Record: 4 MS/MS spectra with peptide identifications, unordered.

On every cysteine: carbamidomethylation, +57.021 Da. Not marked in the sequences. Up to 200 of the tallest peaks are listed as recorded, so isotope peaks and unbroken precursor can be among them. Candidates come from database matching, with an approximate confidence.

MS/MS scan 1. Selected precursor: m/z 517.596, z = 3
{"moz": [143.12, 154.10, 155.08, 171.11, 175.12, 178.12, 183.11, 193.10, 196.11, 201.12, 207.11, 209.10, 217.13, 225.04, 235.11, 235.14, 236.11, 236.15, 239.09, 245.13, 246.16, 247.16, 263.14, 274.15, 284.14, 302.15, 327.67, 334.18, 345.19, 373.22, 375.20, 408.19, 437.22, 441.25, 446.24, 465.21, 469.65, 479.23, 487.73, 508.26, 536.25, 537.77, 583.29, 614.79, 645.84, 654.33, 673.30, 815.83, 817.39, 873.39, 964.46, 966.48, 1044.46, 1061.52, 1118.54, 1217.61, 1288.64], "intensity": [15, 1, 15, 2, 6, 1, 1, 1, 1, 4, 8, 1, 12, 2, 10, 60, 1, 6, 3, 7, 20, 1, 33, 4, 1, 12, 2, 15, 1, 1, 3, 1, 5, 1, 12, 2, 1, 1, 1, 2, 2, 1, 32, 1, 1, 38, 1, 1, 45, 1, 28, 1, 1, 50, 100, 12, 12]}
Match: VYAVGPFYAHAEAR
Probability: 99%
Calculated mass: 1549.7678 Da; Intensity explained: 92%; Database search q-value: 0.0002
Interpreted peaks: y10 at 1118.54, a2 at 235.14, y9 at 1061.52, y7 at 817.39, y6 at 654.33, b2 at 263.14, y5 at 583.29, y8 at 964.46, y2 at 246.16, b3 at 334.18, int. AV-CO at 143.12, int. GP at 155.08, y4 at 446.24, int. GPF at 302.15, y12 at 1288.64, y11 at 1217.61, int. YA at 235.11, int. YA-CO at 207.11, b2-H2O at 245.13, y1 at 175.12, a2 iso1 at 236.15, y3 at 375.20, y6²⁺ at 327.67, int. AV at 171.11, int. GPFY at 465.21, int. PFY at 408.19, int. AH at 209.10, int. PFYA at 479.23, y2 iso1 at 247.16, int. YA iso1 at 236.11

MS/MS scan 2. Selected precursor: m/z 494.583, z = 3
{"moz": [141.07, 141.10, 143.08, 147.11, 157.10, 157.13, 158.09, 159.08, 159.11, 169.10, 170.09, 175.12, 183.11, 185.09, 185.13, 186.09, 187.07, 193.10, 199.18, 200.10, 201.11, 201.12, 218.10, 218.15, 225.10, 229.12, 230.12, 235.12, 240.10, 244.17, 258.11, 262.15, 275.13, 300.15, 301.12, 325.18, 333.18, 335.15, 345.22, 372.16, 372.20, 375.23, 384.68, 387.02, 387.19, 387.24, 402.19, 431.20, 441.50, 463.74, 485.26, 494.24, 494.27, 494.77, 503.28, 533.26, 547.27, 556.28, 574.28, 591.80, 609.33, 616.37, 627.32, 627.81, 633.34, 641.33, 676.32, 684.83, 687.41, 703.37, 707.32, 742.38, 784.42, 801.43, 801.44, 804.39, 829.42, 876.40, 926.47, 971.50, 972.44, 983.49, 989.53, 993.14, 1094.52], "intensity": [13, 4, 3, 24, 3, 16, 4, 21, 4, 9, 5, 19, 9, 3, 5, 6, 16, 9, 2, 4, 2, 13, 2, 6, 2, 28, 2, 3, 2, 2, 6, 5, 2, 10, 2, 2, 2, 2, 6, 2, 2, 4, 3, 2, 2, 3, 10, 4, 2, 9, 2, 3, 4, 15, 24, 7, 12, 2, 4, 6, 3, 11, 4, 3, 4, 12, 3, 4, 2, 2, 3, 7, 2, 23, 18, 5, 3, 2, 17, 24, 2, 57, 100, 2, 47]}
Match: IDAAQGPSTHEISR
Probability: 99%
Calculated mass: 1480.7270 Da; Intensity explained: 36%; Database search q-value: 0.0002
Interpreted peaks: y9 at 983.49, y10-NH3 at 1094.52, b2 at 229.12, y1 at 175.12, y8 at 926.47, a2 at 201.12, y5 at 641.33, y10-H2O²⁺ at 547.27, b3 at 300.15, y8²⁺ at 463.74, y6 at 742.38, int. DAA at 258.11, y11²⁺ at 591.80, y2 at 262.15, y13²⁺ at 684.83, y12²⁺ at 627.32, y1-NH3 at 158.09, y3 at 375.23, y13-NH3²⁺ at 676.32, y7 at 829.42, b6 at 556.28, b2 iso1 at 230.12

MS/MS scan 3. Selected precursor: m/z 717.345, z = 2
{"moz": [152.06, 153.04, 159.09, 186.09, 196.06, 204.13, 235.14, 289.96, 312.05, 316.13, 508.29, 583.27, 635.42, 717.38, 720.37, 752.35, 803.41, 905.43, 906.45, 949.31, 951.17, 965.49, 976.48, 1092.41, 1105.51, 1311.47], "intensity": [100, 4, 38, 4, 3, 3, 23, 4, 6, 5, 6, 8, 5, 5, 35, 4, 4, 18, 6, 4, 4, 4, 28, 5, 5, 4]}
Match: AAWEAGQPDYLGR
Probability: 90%
Calculated mass: 1432.6735 Da; Intensity explained: 39%; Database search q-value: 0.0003
Interpreted peaks: imm. W at 159.09, y6 at 720.37, y9 at 976.48, y8 at 905.43, y4 at 508.29, y10 at 1105.51

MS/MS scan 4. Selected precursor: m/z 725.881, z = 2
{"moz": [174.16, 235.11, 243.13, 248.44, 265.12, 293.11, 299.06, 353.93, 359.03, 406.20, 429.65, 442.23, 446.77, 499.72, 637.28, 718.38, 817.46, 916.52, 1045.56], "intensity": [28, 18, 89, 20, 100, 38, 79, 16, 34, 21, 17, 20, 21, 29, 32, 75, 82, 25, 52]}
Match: EYLEVVQNSITR
Probability: 90%
Calculated mass: 1449.7464 Da; Intensity explained: 60%; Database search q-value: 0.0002
Interpreted peaks: a2 at 265.12, int. LE at 243.13, y7 at 817.46, y6 at 718.38, y9 at 1045.56, b2 at 293.11, y8 at 916.52, b3 at 406.20

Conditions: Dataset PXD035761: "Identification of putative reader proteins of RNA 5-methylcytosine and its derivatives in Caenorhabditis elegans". Sampled organism(s): Caenorhabditis elegans. Digestion protease: trypsin. Run on Q Exactive. Multiply charged fragments may be listed at their singly charged m/z, since the data were charge-deconvoluted.